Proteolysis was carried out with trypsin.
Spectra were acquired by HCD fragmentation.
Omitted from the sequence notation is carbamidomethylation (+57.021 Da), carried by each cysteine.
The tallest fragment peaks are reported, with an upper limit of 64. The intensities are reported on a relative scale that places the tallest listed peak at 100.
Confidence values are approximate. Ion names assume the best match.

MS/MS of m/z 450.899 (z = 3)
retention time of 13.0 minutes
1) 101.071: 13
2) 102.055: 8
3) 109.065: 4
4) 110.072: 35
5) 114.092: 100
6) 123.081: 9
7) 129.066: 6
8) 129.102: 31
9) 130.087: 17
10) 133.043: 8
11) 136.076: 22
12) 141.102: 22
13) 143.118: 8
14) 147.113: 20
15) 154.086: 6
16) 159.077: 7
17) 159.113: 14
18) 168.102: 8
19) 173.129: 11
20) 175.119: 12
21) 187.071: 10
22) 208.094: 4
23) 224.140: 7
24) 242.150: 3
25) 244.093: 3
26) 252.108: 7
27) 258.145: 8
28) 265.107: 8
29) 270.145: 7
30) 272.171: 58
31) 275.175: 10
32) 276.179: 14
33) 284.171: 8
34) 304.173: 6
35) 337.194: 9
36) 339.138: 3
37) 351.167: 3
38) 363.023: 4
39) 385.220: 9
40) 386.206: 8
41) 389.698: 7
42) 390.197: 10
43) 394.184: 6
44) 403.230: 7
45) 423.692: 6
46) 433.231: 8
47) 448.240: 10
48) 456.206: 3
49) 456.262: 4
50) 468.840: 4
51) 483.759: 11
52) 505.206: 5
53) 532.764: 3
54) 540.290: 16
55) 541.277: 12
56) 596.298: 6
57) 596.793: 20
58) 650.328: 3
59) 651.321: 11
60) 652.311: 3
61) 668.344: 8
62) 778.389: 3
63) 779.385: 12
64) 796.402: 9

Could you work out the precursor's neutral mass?
M = (m/z − 1.00728) × 3 = 1349.675 Da.

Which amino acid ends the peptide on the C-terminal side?
It is lysine (K).

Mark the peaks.
147.113 [y1], 275.175 [y2], 403.230 [y3], 540.290 [y4], 668.344 [y5], 796.402 [y6], 448.240 [y7++], 483.759 [y8++], 541.277 [y9++], 270.145 [b2], 456.206 [b4], 129.102 [y1-H2O], 130.087 [y1-NH3], 258.145 [y2-NH3], 385.220 [y3-H2O], 386.206 [y3-NH3], 651.321 [y5-NH3], 779.385 [y6-NH3], 390.197 [y6-NH3++], 532.764 [y9-NH3++], 596.298 [y10-H2O++], 596.793 [y10-NH3++], 114.092 [a1], 242.150 [a2], 159.077 [DA-CO internal], 187.071 [DA internal], 244.093 [QD internal], 394.184 [QQH internal], 101.071 [Q immonium], 110.072 [H immonium]

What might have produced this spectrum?
- [+42.0106]-VQDAVQQHQQK | very high